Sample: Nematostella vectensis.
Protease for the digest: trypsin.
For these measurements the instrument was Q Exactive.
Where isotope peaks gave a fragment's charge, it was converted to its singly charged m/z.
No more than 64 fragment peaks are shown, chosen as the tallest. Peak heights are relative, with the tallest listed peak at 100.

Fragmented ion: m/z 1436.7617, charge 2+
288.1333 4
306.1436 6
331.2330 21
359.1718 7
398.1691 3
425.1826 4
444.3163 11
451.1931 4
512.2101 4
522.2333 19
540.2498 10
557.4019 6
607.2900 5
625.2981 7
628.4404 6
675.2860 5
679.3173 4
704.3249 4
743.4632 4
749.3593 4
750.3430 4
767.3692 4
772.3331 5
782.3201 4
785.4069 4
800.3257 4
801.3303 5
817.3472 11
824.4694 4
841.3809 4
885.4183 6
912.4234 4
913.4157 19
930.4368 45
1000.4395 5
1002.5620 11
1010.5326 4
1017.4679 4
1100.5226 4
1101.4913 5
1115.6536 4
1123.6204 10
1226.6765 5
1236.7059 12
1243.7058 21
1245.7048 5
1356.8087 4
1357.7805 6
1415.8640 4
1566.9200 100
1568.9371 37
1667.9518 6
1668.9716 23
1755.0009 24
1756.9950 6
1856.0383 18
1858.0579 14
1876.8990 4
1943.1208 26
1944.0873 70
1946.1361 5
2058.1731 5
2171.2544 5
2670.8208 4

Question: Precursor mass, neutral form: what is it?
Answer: It comes to 2871.509 Da, via (m/z − 1.00728) × 2.

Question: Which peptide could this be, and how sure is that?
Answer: AAYSFYNISTSTPLIQLMQDALILAK [confident, 99%]

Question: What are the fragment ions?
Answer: y3 331.2330; y4 444.3163; y5 557.4019; y6 628.4404; y7 743.4632; y9 1002.5620; y10 1115.6536; y11 1243.7058; y12 1356.8087; y14 1566.9200; y15 1667.9518; y16 1755.0009; y17 1856.0383; b3 306.1436; b5 540.2498; b7 817.3472; b8 930.4368; b9 1017.4679; y11-NH3 1226.6765; b3-H2O 288.1333; b5-H2O 522.2333; b7-NH3 800.3257; b8-H2O 912.4234; b8-NH3 913.4157; b9-NH3 1000.4395; b10-NH3 1101.4913; internal-YSF 398.1691; internal-FYN 425.1826; internal-SFYN 512.2101